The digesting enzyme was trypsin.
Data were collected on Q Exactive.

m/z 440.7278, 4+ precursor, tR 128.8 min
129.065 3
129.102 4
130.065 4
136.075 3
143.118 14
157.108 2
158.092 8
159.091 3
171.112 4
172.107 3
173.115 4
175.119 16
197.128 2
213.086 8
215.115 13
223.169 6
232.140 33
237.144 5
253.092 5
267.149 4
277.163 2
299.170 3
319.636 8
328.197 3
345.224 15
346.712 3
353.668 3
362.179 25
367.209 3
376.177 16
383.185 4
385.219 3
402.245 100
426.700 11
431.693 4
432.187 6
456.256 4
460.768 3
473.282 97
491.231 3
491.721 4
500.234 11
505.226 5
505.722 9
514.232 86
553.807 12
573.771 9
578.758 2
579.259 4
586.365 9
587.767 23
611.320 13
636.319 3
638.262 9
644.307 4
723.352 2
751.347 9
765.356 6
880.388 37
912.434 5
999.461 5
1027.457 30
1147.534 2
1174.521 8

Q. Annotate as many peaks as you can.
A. y1 = 175.119, y2 = 232.140, y3 = 345.224, y3^2 = 173.115, y4 = 402.245, y5 = 473.282, y5^2 = 237.144, y6 = 586.365, b2 = 253.092, b5 = 638.262, b5^2 = 319.636, b6 = 751.347, b6^2 = 376.177, b7 = 880.388, b8 = 1027.457, b8^2 = 514.232, b9 = 1174.521, b9^2 = 587.767, b10^2 = 644.307, y1-H2O = 157.108, y1-NH3 = 158.092, y2-NH3 = 215.115, y3-NH3 = 328.197, y4-NH3 = 385.219, y5-NH3 = 456.256, b7-H2O^2 = 431.693, b7-NH3^2 = 432.187, b8-H2O^2 = 505.226, b8-NH3^2 = 505.722, b9-H2O^2 = 578.758, a6 = 723.352, a8 = 999.461, internal AG = 129.065, internal GI-CO = 143.118, internal GI = 171.112, internal AGIG = 299.170

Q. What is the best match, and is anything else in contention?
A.
1. DHRDNLEFFLAGIGR [near certain]

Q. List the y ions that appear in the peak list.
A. y1, y2, y3, y4, y5 and y6.

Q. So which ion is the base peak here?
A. Identity of m/z 402.245: y4 - the last 4 residues (GIGR), charge 1+.

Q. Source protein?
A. Fatty acid synthase (FASN, P49327, Homo sapiens), residues 788 to 802.

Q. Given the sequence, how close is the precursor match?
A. Computed m/z 440.7273, giving +1.1 ppm error.